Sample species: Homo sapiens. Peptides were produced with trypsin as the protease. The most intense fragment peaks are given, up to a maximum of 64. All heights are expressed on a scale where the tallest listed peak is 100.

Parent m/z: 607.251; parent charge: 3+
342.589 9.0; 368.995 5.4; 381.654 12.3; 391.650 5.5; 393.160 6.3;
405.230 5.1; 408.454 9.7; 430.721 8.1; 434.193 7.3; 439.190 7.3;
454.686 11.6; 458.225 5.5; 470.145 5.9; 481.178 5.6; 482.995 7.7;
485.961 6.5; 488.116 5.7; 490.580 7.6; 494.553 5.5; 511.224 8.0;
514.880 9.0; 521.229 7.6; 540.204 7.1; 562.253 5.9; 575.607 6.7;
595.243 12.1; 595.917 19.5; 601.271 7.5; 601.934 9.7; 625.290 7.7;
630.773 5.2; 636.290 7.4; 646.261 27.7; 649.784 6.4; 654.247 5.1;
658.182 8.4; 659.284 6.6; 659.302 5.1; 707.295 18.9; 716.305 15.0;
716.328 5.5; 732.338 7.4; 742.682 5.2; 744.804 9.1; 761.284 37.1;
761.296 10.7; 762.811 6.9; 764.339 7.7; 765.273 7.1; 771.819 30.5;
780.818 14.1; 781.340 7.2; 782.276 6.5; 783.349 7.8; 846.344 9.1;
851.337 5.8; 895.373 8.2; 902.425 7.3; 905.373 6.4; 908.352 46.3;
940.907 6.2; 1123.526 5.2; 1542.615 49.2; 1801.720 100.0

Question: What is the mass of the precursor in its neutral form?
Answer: 1818.731 Da; that is (m/z − 1.00728) times 3.

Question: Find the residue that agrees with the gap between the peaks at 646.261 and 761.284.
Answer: Observed difference: 115.023. Matching residue: aspartate (D). Residue mass: 115.027.

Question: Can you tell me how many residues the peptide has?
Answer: It contains 14 residues.

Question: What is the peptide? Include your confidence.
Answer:
1. QMEDGHTLFDY[+79.9663]EVR: 99%

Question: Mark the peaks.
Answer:
- y4, 646.261
- y5, 761.284
- y6, 908.352
- y6++, 454.686
- y7++, 511.224
- y11++, 716.305
- y12++, 780.818
- y13++, 846.344
- y10-H2O++, 649.784
- y11-H2O++, 707.295
- y12-H2O, 1542.615
- y12-H2O++, 771.819
- b7-NH3, 782.276
- b7-NH3++, 391.650
- b8-NH3, 895.373
- b9-H2O++, 521.229
- b12-NH3++, 765.273

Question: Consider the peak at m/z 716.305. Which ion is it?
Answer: Peak m/z 716.305 -> y11++: the last 11 residues (DGHTLFDYEVR), charge 2+.

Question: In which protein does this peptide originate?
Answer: E3 ubiquitin-protein ligase UHRF1 (UHRF1, Q96T88), residues 51 to 64.

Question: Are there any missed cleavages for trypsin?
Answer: No missed cleavages.

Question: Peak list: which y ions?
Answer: y4, y5, y6, y7, y11, y12 and y13.